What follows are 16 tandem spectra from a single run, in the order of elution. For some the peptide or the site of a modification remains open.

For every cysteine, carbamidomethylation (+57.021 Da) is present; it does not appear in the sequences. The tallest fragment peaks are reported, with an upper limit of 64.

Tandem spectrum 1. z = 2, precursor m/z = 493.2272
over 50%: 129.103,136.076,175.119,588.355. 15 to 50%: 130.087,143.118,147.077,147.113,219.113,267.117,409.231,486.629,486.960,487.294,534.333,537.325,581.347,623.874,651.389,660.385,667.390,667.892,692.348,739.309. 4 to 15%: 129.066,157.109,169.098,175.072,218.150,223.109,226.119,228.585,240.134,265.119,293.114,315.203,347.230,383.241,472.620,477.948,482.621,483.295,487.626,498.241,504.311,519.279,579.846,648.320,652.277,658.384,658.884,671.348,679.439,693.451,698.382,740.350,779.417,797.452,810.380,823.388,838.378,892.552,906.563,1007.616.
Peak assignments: nothing assigned
Shortlist: no peptide assigned

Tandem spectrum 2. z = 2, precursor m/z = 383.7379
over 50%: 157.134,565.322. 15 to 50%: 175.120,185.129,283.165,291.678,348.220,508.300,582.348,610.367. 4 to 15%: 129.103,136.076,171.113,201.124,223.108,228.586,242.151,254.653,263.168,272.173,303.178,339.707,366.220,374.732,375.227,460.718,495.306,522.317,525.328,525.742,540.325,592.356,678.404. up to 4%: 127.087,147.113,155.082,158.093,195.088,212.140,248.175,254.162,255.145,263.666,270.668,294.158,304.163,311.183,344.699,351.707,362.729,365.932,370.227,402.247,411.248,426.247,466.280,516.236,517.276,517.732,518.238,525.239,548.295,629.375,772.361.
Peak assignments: y1 +R = 175.120, y2 +P = 272.173, y4 +PR = 525.328, y4(2+) = 263.168, y5 +G = 582.348, y5(2+) = 291.678, y6(2+) +L = 348.220, b2 +AL = 185.129, b3 +G = 242.151, b5 +PR = 495.306, b6 +P = 592.356, y1-NH3 = 158.093, y2-H2O = 254.162, y2-NH3 = 255.145, y3-NH3 = 411.248, y4-NH3 = 508.300, y4-NH3(2+) = 254.653, y5-NH3 = 565.322, y5-NH3(2+) = 283.165, y6-NH3 = 678.404, y6-NH3(2+) = 339.707, a2 = 157.134, precursor-H2O(2+) = 374.732, precursor-NH3(2+) = 375.227, internal GP-CO = 127.087, internal GP = 155.082, internal LG = 171.113, internal GPR = 311.183
Shortlist:
1. ALGPRPR [favoured]

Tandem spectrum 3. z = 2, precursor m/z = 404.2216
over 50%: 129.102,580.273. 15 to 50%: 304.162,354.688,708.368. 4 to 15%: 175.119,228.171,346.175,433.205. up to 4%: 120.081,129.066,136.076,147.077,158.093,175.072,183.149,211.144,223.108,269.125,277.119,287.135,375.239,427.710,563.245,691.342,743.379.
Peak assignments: y1 +R = 175.119, y6 = 708.368, y6(2+) = 354.688, b3 +VFG = 304.162, y1-NH3 = 158.093, y2-NH3 = 287.135, y6-NH3 = 691.342, y6-NH3(2+) = 346.175, immonium F = 120.081
Shortlist:
1. VFGSLER [outside chance]

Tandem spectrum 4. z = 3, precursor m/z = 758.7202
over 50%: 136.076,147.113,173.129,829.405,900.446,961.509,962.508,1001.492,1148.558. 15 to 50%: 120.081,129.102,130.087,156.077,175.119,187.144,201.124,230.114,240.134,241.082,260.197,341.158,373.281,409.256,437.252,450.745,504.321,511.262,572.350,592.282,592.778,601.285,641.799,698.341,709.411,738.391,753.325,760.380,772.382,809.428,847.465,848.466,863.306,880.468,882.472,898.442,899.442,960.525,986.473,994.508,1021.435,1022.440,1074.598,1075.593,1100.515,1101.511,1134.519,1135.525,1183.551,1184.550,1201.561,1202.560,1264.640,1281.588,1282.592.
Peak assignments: nothing assigned
Shortlist: none found

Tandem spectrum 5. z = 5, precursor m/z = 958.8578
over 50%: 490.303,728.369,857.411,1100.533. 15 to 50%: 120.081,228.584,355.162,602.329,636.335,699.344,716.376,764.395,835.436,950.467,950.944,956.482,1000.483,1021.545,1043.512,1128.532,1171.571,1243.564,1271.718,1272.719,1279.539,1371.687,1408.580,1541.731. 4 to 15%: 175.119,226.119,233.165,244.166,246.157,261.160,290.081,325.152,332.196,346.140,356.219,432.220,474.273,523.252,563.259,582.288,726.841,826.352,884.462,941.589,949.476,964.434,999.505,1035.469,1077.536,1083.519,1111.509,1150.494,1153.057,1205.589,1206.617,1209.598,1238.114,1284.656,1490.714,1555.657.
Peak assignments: nothing assigned
Shortlist: not identified

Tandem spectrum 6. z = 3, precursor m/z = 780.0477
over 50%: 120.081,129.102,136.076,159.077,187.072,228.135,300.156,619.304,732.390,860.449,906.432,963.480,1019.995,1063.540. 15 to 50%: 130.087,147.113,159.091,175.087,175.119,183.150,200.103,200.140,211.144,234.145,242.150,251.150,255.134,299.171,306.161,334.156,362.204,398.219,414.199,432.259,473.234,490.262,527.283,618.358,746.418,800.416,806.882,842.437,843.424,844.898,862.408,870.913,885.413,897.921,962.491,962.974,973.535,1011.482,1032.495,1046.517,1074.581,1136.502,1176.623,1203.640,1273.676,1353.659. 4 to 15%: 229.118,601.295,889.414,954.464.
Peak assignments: nothing assigned
Shortlist: no confident match

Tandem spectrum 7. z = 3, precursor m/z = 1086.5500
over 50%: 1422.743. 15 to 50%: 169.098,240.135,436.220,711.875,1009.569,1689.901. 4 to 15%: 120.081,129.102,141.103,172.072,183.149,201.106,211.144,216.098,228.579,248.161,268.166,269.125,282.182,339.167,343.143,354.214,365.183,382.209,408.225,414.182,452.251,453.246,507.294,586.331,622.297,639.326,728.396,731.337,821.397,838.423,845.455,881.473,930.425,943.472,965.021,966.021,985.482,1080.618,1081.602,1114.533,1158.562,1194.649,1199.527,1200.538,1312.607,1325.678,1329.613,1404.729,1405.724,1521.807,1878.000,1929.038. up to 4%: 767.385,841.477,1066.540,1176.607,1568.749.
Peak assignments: y2 +TK = 248.161, y6 = 728.396, y7 +L = 841.477, y9 +PA = 1009.569, y11 +NA = 1194.649, y12 +M = 1325.678, y13 +P = 1422.743, y13(2+) = 711.875, y14 +V = 1521.807, y16 +PA = 1689.901, y16(2+) = 845.455, y19 +PAA = 1929.038, y19(2+) = 965.021, b2 +GN = 172.072, b3 +P = 269.125, b4 +L = 382.209, b5 +A = 453.246, b6 +W = 639.326, b7 +Q = 767.385, b8 +A = 838.423, b9 +F = 985.482, b10 +E = 1114.533, b12 +SQ = 1329.613, b15 +PAA = 1568.749, y1-H2O = 129.102, y13-H2O = 1404.729, y13-NH3 = 1405.724, b4-NH3 = 365.183, b5-NH3 = 436.220, b6-NH3 = 622.297, b8-NH3 = 821.397, b12-NH3 = 1312.607, a4 = 354.214, internal PA-CO = 141.103, internal PA = 169.098, internal PL-CO = 183.149, internal PL = 211.144, internal SQ = 216.098, internal PAA = 240.135, internal PAV = 268.166, internal PLA = 282.182, internal PMN = 343.143, internal PAAPA = 408.225, internal PMNA = 414.182, internal PAAPAV = 507.294, immonium F = 120.081
Shortlist:
1. GNPLAWQAFESQPAAPAVPMNAPALHTLETK [secure]
Modified residues: none | Formula: C147H225N39O43S | Protein's organism: Homo sapiens

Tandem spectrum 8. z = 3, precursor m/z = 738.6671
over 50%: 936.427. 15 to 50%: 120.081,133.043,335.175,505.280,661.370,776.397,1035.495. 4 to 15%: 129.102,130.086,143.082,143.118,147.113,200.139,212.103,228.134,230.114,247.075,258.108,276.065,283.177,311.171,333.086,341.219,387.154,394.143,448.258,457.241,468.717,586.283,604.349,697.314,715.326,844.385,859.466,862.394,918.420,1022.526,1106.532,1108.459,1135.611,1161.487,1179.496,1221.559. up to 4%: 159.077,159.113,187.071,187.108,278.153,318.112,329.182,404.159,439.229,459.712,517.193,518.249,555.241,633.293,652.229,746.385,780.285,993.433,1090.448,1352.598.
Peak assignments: y1 +K = 147.113, y2 +M = 278.153, y3 +G = 335.175, y4 +L = 448.258, y5 +G = 505.280, y6 +V = 604.349, y7 +G = 661.370, y8 +D = 776.397, y9 +C = 936.427, y9(2+) = 468.717, y10 +V = 1035.495, y10(2+) = 518.249, y11 +A = 1106.532, y12 +D = 1221.559, y13 +M = 1352.598, b2 +AA = 143.082, b3 +S = 230.114, b4 +V = 329.182, b5 +Q = 457.241, b6 +E = 586.283, b7 +E = 715.326, b8 +F = 862.394, b9 +M = 993.433, b10 +D = 1108.459, b11 +A = 1179.496, y1-H2O = 129.102, y1-NH3 = 130.086, y9-H2O = 918.420, y9-H2O(2+) = 459.712, b3-H2O = 212.103, b4-H2O = 311.171, b5-H2O = 439.229, b7-H2O = 697.314, b8-H2O = 844.385, b10-H2O = 1090.448, b11-H2O = 1161.487, internal AS = 159.077, internal SV-CO = 159.113, internal DA = 187.071, internal SV = 187.108, internal VQ-CO = 200.139, internal VQ = 228.134, internal MD = 247.075, internal QE = 258.108, internal CD = 276.065, internal MDA = 318.112, internal CDG = 333.086, internal QEE = 387.154, internal FMD = 394.143, immonium F = 120.081, immonium C(cam) = 133.043
Shortlist:
1. AASVQEEFMDAVCDGVGLGMK [secure]
Modified residues: only the fixed ones | Formula: C92H148N24O33S3 | Protein's organism: Homo sapiens

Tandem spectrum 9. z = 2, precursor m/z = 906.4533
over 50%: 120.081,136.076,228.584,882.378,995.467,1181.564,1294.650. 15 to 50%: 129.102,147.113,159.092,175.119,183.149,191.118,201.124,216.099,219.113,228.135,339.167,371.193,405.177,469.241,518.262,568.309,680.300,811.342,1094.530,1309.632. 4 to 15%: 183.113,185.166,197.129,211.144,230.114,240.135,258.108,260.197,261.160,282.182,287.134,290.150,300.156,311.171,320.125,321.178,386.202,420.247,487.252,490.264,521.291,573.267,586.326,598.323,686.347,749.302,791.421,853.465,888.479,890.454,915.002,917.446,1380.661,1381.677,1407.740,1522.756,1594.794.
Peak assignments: y1 +R = 175.119, y6 = 680.300, y7 +M = 811.342, y8 +A = 882.378, y9 +L = 995.467, y10 +V = 1094.530, y11 +S = 1181.564, y12 +I = 1294.650, y13 +I = 1407.740, y14 +D = 1522.756, b2 +FA = 219.113, b3 +A = 290.150, b4 +D = 405.177, b5 +I = 518.262, y2-NH3 = 287.134, a2 = 191.118, a5 = 490.264, internal IS-H2O = 183.113, internal IS = 201.124, internal AAD = 258.108, internal ADI = 300.156, internal TMS = 320.125, internal AADI = 371.193, immonium F = 120.081
Shortlist:
1. FAADIISVLAMTMSGER [secure]
Modified residues: none | Formula: C78H130N20O25S2 | Protein's organism: Homo sapiens

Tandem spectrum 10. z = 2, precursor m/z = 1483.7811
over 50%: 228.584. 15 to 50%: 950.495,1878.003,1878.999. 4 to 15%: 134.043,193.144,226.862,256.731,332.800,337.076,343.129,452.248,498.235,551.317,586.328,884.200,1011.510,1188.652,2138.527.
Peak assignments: nothing assigned
Shortlist: none found

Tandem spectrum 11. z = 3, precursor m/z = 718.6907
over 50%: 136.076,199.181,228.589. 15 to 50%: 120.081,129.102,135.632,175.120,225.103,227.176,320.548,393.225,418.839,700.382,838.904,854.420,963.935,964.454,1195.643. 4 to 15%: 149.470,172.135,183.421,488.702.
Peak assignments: nothing assigned
Shortlist: not identified

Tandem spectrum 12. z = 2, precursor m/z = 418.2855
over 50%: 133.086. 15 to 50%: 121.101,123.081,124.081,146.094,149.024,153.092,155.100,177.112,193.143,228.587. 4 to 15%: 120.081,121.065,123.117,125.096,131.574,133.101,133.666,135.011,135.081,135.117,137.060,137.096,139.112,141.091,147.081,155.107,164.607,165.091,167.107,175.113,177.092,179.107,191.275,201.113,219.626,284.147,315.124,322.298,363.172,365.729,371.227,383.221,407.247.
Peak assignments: nothing assigned
Shortlist: unidentified

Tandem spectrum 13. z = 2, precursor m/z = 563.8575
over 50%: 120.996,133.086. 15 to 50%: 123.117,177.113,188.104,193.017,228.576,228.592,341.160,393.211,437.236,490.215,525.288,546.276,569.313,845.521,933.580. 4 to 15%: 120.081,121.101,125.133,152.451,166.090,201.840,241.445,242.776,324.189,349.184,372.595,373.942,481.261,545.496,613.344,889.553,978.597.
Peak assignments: nothing assigned
Shortlist: no confident match

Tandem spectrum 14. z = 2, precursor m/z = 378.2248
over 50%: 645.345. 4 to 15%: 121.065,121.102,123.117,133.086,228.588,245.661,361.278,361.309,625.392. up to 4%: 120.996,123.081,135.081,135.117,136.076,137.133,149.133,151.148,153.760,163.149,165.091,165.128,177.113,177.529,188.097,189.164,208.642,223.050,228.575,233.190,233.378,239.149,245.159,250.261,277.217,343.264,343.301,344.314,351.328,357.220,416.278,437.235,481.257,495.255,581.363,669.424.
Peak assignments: nothing assigned
Shortlist: unidentified

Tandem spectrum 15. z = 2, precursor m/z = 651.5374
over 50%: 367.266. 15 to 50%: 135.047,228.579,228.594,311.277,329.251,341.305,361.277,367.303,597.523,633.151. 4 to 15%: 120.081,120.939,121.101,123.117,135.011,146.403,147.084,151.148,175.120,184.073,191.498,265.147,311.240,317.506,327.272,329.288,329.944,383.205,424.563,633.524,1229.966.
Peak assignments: nothing assigned
Shortlist: no reliable match

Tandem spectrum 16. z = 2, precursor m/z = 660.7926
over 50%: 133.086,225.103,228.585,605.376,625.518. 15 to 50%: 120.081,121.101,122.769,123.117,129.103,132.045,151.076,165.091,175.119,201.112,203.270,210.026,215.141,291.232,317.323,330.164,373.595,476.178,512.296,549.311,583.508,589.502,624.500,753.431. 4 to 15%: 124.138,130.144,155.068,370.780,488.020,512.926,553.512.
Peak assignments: nothing assigned
Shortlist: no peptide assigned

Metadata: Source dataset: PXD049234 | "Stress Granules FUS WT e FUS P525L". Material from Homo sapiens was analysed. Sample details: material: stress granule immunoprecipitate; genotype: FUS wild type; treatment: anti-GFP pull-down (GFP-G3BP1); stress: sodium arsenite 0.5 mM. The peptides result from digestion with trypsin. Setup: Orbitrap Exploris 480, HCD.